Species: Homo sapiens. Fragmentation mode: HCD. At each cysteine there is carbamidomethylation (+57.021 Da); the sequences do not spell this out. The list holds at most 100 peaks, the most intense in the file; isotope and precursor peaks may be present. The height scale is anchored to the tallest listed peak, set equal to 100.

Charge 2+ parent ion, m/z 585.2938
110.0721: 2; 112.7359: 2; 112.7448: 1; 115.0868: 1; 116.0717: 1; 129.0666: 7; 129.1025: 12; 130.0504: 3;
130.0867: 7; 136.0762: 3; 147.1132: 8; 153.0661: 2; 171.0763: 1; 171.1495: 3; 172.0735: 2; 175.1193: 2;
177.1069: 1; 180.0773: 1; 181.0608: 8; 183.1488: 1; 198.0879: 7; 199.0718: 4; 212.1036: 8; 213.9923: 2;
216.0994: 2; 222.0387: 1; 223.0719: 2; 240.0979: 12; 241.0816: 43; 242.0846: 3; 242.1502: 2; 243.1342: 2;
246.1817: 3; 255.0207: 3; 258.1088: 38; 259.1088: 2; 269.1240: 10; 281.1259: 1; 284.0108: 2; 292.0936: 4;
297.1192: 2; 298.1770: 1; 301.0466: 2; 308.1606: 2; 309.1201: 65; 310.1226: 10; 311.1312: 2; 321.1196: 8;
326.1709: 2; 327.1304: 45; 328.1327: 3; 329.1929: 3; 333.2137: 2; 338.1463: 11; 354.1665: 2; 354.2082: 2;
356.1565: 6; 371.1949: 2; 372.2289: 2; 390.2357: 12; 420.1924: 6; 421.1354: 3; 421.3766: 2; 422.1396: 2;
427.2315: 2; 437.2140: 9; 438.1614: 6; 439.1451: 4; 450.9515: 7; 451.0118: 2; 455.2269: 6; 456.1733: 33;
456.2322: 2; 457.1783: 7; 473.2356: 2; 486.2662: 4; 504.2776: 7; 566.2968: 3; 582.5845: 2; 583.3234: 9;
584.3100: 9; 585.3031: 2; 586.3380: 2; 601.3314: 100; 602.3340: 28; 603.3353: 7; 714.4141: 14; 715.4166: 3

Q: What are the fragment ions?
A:
147.11	y1
246.18	y2
333.21	y3
390.24	y4
504.28	y5
601.33	y6
714.41	y7
486.27	y9^2
199.07	b2
327.13	b3
456.17	b4
129.10	y1-H2O
130.09	y1-NH3
372.23	y4-H2O
583.32	y6-H2O
181.06	b2-H2O
309.12	b3-H2O
438.16	b4-H2O
439.15	b4-NH3
171.08	a2
172.07	int NG
198.09	int SQ-H2O
212.10	int PN
216.10	int SQ
240.10	int QE-H2O
243.13	int EL
258.11	int QE
269.12	int PNG
356.16	int PNGS
371.19	int QEL
455.23	int PNGSV
310.12	b3-H2O 13C
328.13	b3 13C
456.23	int PNGSV 13C
457.18	b4 13C
602.33	y6 13C
603.34	y6 13C2
715.42	y7 13C

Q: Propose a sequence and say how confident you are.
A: (-17.03)-QSQELPNGSVK
Estimated confidence: 99%

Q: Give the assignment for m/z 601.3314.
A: The ion y6 accounts for m/z 601.3314: the last 6 residues (PNGSVK), charge 1+.

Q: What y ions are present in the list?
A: y1, y2, y3, y4, y5, y6, y7 and y9.

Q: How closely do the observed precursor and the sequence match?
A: Theoretical m/z 585.2935; mass error +0.5 ppm.

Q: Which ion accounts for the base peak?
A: Assignment for m/z 601.3314: y6, i.e. the last 6 residues (PNGSVK), charge 1+.